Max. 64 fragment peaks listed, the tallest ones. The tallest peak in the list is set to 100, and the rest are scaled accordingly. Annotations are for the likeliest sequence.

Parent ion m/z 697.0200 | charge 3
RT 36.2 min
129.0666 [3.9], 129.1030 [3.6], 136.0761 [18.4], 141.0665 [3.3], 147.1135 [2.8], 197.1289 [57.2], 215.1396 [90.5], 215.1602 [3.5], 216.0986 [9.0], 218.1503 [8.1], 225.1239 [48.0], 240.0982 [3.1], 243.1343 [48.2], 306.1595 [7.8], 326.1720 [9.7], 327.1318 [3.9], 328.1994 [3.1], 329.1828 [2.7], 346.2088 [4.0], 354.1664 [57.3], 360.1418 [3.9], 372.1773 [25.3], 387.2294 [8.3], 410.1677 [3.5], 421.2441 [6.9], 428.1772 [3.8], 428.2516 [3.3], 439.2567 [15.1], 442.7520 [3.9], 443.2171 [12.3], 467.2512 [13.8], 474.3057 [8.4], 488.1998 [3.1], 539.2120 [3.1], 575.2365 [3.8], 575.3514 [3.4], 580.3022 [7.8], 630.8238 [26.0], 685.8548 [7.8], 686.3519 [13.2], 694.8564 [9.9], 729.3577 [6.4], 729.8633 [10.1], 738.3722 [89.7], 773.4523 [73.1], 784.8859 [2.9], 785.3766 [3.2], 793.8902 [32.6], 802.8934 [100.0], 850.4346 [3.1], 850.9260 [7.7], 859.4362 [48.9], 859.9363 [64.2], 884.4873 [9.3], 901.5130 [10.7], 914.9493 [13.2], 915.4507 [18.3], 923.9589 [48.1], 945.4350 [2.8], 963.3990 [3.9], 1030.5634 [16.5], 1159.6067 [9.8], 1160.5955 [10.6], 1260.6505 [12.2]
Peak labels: 147.1135 -> y1 +K; 218.1503 -> y2 +A; 346.2088 -> y3 +Q; 474.3057 -> y4 +K; 575.3514 -> y5 +T; 773.4523 -> y7 +PT; 387.2294 -> y7^2+; 901.5130 -> y8 +Q; 1030.5634 -> y9 +E; 1159.6067 -> y10 +E; 580.3022 -> y10^2+; 1260.6505 -> y11 +T; 630.8238 -> y11^2+; 694.8564 -> y12^2+ +Q; 738.3722 -> y13^2+ +S; 802.8934 -> y14^2+ +E; 859.4362 -> y15^2+ +I; 923.9589 -> y16^2+ +E; 243.1343 -> b2 +EL; 372.1773 -> b3 +E; 129.1030 -> y1-18; 328.1994 -> y3-18; 329.1828 -> y3-17; 884.4873 -> y8-17; 685.8548 -> y12-18^2+; 729.8633 -> y13-17^2+; 793.8902 -> y14-18^2+; 850.4346 -> y15-18^2+; 850.9260 -> y15-17^2+; 914.9493 -> y16-18^2+; 915.4507 -> y16-17^2+; 225.1239 -> b2-18; 354.1664 -> b3-18; 467.2512 -> b4-18; 215.1396 -> a2; 216.0986 -> SQ internal; 360.1418 -> TEE internal; 428.2516 -> PTTK internal; 488.1998 -> QTEE internal; 859.9363 -> y15^2+ iso1
Shortlist:
- ELEIESQTEEQPTTKQAK	confident, 99%
Modifications: none
Calculated monoisotopic mass: 2088.0223 Da
Precursor mass error: +7.6 ppm
Intensity explained: 82%
Protein match: U3 small nucleolar RNA-associated protein 6 homolog (UTP6, Q9NYH9)
Residues: 281-298

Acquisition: The sample was taken from Homo sapiens. The digest was prepared with trypsin. Fragmentation by HCD.